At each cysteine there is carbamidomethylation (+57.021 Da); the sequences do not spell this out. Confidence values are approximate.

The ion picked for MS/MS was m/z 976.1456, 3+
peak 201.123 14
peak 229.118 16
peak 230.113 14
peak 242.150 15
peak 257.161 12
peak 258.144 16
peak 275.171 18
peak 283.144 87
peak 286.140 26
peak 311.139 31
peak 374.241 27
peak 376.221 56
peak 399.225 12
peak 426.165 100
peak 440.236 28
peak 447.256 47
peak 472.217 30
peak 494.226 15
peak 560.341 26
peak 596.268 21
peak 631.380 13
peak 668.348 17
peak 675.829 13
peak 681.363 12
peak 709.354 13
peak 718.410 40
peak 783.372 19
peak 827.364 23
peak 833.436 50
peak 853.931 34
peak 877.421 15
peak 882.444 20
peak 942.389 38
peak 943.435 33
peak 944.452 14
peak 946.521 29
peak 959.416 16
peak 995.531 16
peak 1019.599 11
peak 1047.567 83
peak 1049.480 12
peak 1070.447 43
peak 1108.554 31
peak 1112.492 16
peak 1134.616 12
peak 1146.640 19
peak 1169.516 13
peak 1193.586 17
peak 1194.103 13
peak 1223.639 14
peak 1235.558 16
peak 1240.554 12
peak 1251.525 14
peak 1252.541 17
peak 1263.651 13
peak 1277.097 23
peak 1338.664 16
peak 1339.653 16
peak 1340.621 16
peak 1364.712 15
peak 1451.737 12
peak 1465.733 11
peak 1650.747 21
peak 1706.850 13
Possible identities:
1) RAEDGSVIDYELIDQDARDLYDAGVK	60%
Observed mass: 2925.415 Da
Fragment annotation: 374.241 y4; 472.217 b4; 1235.558 b11; 1277.097 b22++

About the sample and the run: The material is from Homo sapiens. Experimental condition: strain: SW1710; material: cultured cells; genotype: HDAC5 overexpression (lentiviral); health: urothelial carcinoma; medium: DMEM GlutaMAX with 10% fetal calf serum. The digestion used trypsin. The mass spectrometer used was Q Exactive, with HCD as the fragmentation method.